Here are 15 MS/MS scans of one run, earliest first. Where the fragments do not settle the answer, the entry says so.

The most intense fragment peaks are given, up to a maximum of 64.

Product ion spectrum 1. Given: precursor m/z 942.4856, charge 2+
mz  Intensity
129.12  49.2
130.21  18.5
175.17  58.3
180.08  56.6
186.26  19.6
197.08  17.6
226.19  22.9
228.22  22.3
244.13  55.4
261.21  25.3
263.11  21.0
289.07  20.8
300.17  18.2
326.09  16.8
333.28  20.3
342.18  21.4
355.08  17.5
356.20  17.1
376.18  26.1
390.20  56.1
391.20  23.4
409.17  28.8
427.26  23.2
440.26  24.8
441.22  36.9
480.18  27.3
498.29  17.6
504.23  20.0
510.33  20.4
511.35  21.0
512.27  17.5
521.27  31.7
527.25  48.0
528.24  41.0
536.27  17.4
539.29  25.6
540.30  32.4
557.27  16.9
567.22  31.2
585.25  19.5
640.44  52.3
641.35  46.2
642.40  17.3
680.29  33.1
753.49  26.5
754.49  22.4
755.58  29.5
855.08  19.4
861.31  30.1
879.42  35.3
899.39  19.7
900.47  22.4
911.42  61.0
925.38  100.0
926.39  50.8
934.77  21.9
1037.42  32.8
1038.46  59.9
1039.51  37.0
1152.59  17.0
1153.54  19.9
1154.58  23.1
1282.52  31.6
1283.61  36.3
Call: LM(+15.99)DKVEN(+0.98)GNIILHTNR (likely, 80%) or LM(+15.99)DKVENGN(+0.98)IILHTNR (unlikely, 5%) or LM(+15.99)DKVENGNIILHTN(+0.98)R (unlikely, 5%)
These differ only in where the modification sits.
Marked peaks (best match):
175.17: y(1)
390.20: y(3)
640.44: y(5)
527.25: y(4)
1037.42: y(9)
753.49: y(6)
376.18: b(3)
261.21: b(2)
289.07: y(2)
504.23: b(4)
585.25: b(5)-H2O
1152.59: y(10)

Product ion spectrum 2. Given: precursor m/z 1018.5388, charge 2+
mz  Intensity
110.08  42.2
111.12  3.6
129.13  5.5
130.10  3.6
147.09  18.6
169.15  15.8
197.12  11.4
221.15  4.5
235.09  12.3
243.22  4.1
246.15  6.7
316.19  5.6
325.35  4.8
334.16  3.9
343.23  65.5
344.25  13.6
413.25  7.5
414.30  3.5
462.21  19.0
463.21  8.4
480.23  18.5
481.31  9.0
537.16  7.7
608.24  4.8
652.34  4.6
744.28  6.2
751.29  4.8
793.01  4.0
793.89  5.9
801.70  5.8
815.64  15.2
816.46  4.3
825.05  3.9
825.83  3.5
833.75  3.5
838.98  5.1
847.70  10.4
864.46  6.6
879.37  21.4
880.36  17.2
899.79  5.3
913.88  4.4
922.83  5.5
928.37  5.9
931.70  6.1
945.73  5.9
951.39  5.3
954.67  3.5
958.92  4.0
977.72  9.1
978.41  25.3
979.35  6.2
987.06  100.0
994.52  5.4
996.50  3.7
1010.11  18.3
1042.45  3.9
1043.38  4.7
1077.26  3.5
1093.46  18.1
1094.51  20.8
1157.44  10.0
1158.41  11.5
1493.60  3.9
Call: RNM(+15.99)INVALNN(+0.98)GTLQHPVK (confident, 98%)
Marked peaks:
343.23: y(3)
110.08: Imm-H
879.37: y(8)
462.21: y(4)-H2O
147.09: y(1)
480.23: y(4)
815.64: b(7)
847.70: b(15)++
1157.44: b(10)
246.15: y(2)
744.28: b(6)
928.37: b(8)
994.52: y(9)
608.24: y(5)
816.46: b(7) M+1
243.22: a(2)
1042.45: b(9)

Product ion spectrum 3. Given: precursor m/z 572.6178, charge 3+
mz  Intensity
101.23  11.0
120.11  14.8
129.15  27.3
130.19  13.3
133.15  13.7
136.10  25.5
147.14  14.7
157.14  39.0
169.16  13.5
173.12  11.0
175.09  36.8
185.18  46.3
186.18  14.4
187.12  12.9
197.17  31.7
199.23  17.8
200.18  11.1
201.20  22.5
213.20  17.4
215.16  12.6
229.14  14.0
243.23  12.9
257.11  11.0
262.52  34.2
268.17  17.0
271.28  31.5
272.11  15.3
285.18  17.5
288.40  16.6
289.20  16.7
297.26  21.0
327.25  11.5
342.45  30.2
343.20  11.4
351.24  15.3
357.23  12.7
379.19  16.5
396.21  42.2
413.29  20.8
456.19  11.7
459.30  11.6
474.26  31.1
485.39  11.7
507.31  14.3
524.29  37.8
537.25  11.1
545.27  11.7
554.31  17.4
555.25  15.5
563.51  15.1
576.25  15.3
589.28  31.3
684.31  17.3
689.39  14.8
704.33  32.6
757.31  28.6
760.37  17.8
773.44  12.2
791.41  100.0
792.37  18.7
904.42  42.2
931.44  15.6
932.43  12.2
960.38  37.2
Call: (+26.02)-LGAQQC(+57.02)QLSDDSLVR (probable, 90%)
Marked peaks:
791.41: y(7)
396.21: b(4) or y(7)++
904.42: y(8)
157.14: y(1)-H2O
524.29: b(5)
175.09: y(1)
704.33: y(6)
197.17: b(2)
589.28: y(5)
474.26: y(4)
792.37: y(7) M+1
760.37: y(13)++
684.31: b(6)
268.17: b(3)
379.19: b(4)-NH3
169.16: a(2)
257.11: y(2)-NH3

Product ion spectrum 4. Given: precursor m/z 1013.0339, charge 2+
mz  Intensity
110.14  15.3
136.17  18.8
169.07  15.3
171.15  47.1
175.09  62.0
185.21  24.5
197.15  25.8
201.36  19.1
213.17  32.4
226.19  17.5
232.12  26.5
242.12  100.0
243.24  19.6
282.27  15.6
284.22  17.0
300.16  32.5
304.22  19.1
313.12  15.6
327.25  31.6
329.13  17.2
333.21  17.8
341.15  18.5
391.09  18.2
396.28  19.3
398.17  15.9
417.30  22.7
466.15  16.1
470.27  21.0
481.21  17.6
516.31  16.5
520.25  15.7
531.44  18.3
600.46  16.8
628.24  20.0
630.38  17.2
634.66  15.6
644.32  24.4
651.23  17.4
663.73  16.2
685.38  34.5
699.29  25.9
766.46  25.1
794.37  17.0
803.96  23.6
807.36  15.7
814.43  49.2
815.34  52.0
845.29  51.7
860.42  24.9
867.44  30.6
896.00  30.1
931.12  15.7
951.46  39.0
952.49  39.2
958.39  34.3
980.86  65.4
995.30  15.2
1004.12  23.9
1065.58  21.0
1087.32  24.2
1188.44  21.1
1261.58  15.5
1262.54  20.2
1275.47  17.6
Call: VAALGSEAGGM(+15.99)LHGLQVLER as its M+1 isotope (confident, 99%)
Marked peaks:
242.12: b(3)
175.09: y(1)
814.43: y(7)
171.15: b(2)
951.46: y(8)
699.29: b(8)
644.32: y(5)
417.30: y(3)
628.24: b(7)
304.22: y(2)
481.21: b(6)-H2O
516.31: y(4)
110.14: Imm-H

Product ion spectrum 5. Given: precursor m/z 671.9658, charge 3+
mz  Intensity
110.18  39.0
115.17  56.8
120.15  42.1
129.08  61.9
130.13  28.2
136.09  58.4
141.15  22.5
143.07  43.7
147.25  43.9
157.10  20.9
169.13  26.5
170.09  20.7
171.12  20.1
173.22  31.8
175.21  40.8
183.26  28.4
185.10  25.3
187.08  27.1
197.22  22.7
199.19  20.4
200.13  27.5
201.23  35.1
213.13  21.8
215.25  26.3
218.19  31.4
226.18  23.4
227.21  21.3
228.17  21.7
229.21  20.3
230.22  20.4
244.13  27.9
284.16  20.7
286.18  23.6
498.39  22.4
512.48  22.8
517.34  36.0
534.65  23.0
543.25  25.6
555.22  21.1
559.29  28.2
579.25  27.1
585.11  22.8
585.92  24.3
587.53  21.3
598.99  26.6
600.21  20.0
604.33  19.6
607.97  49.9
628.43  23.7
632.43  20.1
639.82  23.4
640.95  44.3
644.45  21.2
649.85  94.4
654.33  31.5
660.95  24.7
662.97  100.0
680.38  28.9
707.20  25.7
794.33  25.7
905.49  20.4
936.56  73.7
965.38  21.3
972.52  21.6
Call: AASDEYHW(+31.99)DLNYGEIAK (unlikely, 35%)
Marked peaks:
936.56: y(15)++
129.08: y(1)-H2O
136.09: Imm-Y
115.17: a(2)
147.25: y(1)
143.07: b(2)
110.18: Imm-H
517.34: y(5)
218.19: y(2)
680.38: y(6)
200.13: y(2)-H2O
794.33: y(7)
230.22: b(3)

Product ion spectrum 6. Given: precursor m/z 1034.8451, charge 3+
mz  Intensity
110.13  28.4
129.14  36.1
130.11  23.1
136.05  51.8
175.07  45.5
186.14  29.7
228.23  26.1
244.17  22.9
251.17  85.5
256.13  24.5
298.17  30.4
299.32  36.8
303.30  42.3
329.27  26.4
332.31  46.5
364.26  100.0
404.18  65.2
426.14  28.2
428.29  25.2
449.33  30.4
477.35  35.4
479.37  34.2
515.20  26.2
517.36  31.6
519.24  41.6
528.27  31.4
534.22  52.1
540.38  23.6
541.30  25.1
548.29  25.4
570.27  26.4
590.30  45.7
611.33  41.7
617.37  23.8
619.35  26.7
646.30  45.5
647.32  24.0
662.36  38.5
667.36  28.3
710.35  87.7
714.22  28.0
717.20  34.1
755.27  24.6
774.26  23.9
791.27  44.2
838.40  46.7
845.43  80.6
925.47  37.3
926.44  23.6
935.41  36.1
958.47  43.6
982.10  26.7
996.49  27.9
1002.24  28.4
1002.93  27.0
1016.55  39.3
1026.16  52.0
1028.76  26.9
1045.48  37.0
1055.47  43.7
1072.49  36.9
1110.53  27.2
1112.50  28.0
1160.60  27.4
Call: (+42.01)-VRELAVQSANSTNSQSDLDSIQAEITQR (likely, 75%)
Marked peaks:
710.35: b(6)
845.43: y(7)
404.18: y(3)
838.40: b(7)
646.30: y(5)
175.07: y(1)
958.47: y(8)
303.30: y(2)
611.33: b(5)
925.47: b(8)
1045.48: y(9)
717.20: y(6)
517.36: y(4)
298.17: b(2)
996.49: b(9)
1160.60: y(10)
1110.53: b(10)
1028.76: p-H2O+++
647.32: y(5) M+1
540.38: b(4)
926.44: b(8) M+1

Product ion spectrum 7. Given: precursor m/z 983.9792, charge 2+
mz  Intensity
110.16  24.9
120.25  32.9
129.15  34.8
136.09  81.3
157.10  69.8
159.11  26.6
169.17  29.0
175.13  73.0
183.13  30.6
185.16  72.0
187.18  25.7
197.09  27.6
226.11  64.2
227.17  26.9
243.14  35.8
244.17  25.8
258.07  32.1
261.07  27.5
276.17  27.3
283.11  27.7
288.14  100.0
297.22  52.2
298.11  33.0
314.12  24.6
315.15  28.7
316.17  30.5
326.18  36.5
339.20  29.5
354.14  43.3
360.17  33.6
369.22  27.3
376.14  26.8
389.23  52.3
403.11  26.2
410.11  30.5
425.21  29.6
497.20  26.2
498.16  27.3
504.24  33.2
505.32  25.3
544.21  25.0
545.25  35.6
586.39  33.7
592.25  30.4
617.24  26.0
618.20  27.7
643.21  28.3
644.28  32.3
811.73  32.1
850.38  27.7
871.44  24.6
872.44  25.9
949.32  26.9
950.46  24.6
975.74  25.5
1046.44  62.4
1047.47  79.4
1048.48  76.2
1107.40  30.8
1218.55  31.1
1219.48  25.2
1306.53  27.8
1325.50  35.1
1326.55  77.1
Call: ALENAYSGNPFN(+0.98)ALDLTR (possible, 50%) or ALENAYSGN(+0.98)PFNALDLTR (possible, 40%)
These differ only in where the modification sits.
Marked peaks (best match):
136.09: Imm-Y
1047.47: y(9)
175.13: y(1)
185.16: b(2)
157.10: a(2) or y(1)-H2O
389.23: y(3)
504.24: y(4)
120.25: Imm-F
644.28: b(6)-H2O
1218.55: y(11)
410.11: b(4)-H2O
276.17: y(2)
617.24: y(5)
1219.48: y(11) M+1
314.12: b(3)
950.46: y(8)

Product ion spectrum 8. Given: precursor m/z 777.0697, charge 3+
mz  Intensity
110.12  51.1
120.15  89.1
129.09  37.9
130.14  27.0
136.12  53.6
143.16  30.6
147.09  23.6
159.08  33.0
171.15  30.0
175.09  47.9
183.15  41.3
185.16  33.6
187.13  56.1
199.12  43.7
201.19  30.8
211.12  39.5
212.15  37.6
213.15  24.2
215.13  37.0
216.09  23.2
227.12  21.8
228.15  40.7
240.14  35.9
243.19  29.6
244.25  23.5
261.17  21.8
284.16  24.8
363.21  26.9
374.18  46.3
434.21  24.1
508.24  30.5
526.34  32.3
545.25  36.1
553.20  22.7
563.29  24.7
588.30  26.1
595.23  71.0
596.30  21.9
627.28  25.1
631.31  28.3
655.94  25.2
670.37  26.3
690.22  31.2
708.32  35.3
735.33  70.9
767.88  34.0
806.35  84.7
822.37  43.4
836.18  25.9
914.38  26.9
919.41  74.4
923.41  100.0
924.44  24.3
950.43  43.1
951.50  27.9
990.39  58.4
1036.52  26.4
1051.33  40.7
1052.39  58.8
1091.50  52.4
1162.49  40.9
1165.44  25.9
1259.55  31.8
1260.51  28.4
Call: QQGSTADMIHPIVPLIAYMSR as its M+1 isotope (possible, 50%)
Marked peaks:
136.12: Imm-Y
110.12: Imm-H
175.09: y(1)
950.43: y(8)
1162.49: y(10)
1259.55: y(11)
1260.51: y(11) M+1
631.31: b(12)-H2O++
951.50: y(8) M+1
914.38: b(9)-H2O or y(16)++
1036.52: y(19)++
627.28: y(5)

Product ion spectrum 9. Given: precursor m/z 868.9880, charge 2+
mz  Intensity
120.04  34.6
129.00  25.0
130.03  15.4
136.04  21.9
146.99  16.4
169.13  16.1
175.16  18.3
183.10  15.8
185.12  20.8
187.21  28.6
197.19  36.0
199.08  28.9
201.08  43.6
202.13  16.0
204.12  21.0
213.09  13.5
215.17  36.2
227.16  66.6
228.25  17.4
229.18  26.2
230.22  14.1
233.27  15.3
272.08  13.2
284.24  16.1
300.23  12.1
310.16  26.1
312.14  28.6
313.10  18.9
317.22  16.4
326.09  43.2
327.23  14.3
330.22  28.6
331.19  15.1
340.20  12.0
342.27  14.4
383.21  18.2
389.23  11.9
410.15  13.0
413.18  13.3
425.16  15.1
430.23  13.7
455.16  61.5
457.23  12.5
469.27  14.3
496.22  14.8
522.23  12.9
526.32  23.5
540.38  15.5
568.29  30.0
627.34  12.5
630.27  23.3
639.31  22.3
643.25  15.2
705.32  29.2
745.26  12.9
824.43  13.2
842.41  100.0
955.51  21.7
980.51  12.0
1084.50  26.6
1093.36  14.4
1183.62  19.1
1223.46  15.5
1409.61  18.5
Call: LTIPEVELPN(+0.98)AELLGK (confident, 98%)
Marked peaks:
842.41: y(8)
215.17: b(2)
197.19: b(2)-H2O
705.32: y(13)++
187.21: a(2) or y(2)-NH3
1084.50: y(10)
310.16: b(3)-H2O
129.00: y(1)-H2O
526.32: a(5)
630.27: y(6)
955.51: y(9)
204.12: y(2)
1183.62: y(11)
1409.61: y(13)
146.99: y(1)
317.22: y(3)
425.16: b(4)
430.23: y(4)
824.43: y(8)-H2O
745.26: y(7)
300.23: a(3)

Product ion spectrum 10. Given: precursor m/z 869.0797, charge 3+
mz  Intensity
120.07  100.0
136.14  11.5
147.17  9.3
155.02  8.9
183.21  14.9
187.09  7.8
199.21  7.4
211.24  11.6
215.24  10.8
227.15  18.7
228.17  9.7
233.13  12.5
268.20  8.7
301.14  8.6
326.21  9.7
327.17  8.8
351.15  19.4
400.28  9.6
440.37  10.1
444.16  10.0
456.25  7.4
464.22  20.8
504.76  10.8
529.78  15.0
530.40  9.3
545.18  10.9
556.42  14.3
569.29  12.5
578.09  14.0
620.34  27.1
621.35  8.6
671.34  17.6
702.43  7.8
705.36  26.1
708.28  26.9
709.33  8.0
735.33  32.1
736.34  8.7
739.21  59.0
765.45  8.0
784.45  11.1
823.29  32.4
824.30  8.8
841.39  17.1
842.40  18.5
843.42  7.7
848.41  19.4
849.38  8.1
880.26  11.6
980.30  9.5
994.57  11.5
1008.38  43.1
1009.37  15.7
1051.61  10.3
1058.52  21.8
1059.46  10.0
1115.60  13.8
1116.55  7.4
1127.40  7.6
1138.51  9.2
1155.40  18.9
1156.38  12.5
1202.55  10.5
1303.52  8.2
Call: DRGDTYN(+0.98)GQFFTSGPLIDGVLGM(+15.99)K (probable, 95%)
Marked peaks:
120.07: Imm-F
1008.38: b(9)
823.29: b(7)
735.33: y(7)
620.34: y(6)
708.28: b(6)
1058.52: y(10)
464.22: y(4)
848.41: y(8)
351.15: y(3)
1155.40: b(10)
1009.37: b(9) M+1
529.78: y(10)++
1115.60: y(11)
1156.38: b(10) M+1
880.26: b(8)
136.14: Imm-Y
545.18: b(5)
504.76: b(9)++
1202.55: y(12)
1059.46: y(10) M+1
444.16: b(4)
147.17: y(1)
824.30: b(7) M+1
736.34: y(7) M+1
301.14: a(3)
621.35: y(6) M+1
1303.52: y(13)
849.38: y(8) M+1
765.45: b(14)-H2O++
709.33: b(6) M+1
702.43: b(12)++
1127.40: a(10)
1116.55: y(11) M+1

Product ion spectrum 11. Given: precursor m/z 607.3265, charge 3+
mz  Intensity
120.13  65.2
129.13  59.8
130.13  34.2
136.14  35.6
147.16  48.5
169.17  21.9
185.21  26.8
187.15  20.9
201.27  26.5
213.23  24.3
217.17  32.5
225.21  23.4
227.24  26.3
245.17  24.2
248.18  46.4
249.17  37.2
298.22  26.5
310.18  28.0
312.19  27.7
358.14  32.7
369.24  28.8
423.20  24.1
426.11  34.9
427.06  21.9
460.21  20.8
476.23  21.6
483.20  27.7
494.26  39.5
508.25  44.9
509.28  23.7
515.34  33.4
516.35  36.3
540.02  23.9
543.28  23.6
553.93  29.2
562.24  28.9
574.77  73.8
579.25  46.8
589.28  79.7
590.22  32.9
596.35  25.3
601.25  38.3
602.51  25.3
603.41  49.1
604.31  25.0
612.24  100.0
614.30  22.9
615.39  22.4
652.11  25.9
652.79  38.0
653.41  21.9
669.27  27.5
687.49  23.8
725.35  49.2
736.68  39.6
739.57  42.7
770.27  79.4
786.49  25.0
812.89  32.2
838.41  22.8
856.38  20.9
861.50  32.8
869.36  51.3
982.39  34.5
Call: (+42.01)-VLNNEIILVTC(+57.02)GSAFK (likely, 80%)
Marked peaks:
612.24: b(5)
770.27: y(7)
120.13: Imm-F
869.36: y(8)
725.35: b(6)
147.16: y(1)
601.25: p-H2O+++
982.39: y(9)
369.24: b(3)
483.20: b(4)
669.27: y(6)
185.21: b(3)++
838.41: b(7)
476.23: b(8)++

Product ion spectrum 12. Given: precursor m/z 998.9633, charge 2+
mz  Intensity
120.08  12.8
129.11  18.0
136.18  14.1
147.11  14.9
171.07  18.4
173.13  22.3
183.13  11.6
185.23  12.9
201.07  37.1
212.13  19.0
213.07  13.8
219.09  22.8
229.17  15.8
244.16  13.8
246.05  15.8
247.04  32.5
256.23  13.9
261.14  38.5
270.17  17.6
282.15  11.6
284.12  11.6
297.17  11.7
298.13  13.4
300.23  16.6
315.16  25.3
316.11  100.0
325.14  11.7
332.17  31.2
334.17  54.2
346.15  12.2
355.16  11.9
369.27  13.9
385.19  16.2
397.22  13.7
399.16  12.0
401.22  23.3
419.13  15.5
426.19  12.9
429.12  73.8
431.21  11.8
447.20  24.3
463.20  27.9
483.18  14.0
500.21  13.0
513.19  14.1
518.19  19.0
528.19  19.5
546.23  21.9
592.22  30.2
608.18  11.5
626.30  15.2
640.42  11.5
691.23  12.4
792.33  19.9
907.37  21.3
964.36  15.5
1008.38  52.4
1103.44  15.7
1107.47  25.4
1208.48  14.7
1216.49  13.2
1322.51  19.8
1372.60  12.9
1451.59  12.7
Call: N(+0.98)MSIVENTVTDTVEMANK (confident, 98%)
Marked peaks:
316.11: b(3)-H2O
429.12: b(4)-H2O
334.17: b(3)
1008.38: y(9)
261.14: y(2)
247.04: b(2)
332.17: y(3)
592.22: y(5)
463.20: y(4)
1107.47: y(10)
315.16: y(3)-NH3
447.20: b(4)
219.09: a(2)
546.23: b(5)
907.37: y(8)
792.33: y(7)
1322.51: y(12)
528.19: b(5)-H2O
518.19: a(5)
129.11: y(1)-H2O
419.13: a(4)
147.11: y(1)
1208.48: y(11)
244.16: y(2)-NH3
1451.59: y(13)
691.23: y(6)

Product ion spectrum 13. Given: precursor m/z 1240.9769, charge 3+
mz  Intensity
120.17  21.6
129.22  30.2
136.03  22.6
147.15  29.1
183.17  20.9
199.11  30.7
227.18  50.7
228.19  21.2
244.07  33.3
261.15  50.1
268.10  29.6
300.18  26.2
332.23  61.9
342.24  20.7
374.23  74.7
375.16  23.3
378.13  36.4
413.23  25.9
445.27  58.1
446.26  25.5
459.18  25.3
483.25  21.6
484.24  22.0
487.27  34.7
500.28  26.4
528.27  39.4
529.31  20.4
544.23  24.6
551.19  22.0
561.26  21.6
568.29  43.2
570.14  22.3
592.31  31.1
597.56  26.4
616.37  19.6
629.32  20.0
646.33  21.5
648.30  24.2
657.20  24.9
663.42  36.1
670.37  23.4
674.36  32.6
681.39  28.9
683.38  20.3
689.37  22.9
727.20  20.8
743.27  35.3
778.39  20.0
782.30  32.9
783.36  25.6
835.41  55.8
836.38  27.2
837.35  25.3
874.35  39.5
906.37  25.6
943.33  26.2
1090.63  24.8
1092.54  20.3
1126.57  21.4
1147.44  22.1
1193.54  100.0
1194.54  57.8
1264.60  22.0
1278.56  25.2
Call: KASQNTIEAFGPLLPEFLGGSADLAPSNLTLW(+3.99)SGSK (possible, 40%)
Marked peaks:
1193.54: y(11)
1194.54: y(11) M+1
568.29: y(5)
378.13: y(4)
743.27: b(7)
782.30: y(7)
147.15: y(1)
681.39: y(6)
597.56: y(11)++
943.33: b(9)
1090.63: b(10)
689.37: y(13)++
1147.44: b(11)
551.19: y(5)-NH3
1264.60: y(12)
120.17: Imm-F

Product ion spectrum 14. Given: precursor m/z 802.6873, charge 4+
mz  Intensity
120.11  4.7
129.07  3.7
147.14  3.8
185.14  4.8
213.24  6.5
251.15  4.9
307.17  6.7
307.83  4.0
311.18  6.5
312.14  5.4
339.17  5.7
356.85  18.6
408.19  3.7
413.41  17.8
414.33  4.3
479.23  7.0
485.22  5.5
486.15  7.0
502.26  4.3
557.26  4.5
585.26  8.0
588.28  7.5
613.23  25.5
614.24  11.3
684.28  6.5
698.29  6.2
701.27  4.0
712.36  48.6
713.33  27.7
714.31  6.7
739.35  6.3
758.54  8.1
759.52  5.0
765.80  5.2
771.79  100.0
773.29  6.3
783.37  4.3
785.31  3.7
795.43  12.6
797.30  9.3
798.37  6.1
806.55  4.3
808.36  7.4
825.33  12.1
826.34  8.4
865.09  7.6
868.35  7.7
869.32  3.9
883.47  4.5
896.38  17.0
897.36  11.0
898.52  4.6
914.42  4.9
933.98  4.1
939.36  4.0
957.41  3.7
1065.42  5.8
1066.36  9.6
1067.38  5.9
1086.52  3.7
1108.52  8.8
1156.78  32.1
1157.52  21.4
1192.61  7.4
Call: HIYAQVIAPNGSEVLVAASTVEK(+58.01)AIAEQLK (possible, 60%)
Marked peaks:
771.79: y(22)+++
712.36: b(6)
1156.78: y(22)++
713.33: b(6) M+1
613.23: b(5)
356.85: b(6)++
413.41: b(7)++
896.38: b(8)
795.43: y(23)+++
825.33: b(7)
614.24: b(5) M+1
897.36: b(8) M+1
797.30: b(15)++ or a(7)
1108.52: y(21)++
585.26: a(5)
865.09: y(16)++
588.28: y(5)
307.17: b(5)++
485.22: b(4)
251.15: b(2)
914.42: y(17)++
147.14: y(1)
129.07: y(1)-H2O

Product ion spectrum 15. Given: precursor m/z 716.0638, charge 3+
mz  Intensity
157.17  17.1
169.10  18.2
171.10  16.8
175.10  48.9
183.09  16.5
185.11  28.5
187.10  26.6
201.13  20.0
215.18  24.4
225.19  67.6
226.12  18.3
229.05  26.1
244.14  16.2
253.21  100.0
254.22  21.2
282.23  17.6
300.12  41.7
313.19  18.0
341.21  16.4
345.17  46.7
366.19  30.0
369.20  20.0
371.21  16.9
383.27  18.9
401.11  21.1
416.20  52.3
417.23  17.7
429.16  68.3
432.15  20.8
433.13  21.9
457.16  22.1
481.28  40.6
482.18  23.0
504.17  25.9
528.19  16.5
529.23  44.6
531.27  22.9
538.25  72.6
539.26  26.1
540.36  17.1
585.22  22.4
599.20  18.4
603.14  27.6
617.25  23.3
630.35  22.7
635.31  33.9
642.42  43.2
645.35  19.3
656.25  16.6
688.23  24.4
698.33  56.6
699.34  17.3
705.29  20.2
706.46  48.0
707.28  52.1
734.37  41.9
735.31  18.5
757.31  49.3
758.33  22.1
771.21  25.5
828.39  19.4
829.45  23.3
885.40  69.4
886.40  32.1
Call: (+26.02)-ILIDGPVPSDEVQDLLAGIR (probable, 85%)
Marked peaks:
253.21: b(2)
538.25: b(5)
885.40: y(8)
225.19: a(2)
416.20: y(4)
707.28: y(13)++
757.31: y(7)
175.10: y(1)
345.17: y(3)
529.23: y(5)
642.42: y(6)
734.37: b(7)
481.28: b(4)
635.31: b(6)
886.40: y(8) M+1
366.19: b(3)
539.26: b(5) M+1
758.33: y(7) M+1
735.31: b(7) M+1
417.23: y(4) M+1

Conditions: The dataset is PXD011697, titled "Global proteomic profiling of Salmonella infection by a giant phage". Organism: Salmonella phage SPN3US. Conditions of this sample: material: cells; medium: M9CA medium with glucose. Cleavage enzyme: trypsin. Run on Orbitrap Fusion Lumos. Fragment m/z values are accurate only to about 0.5.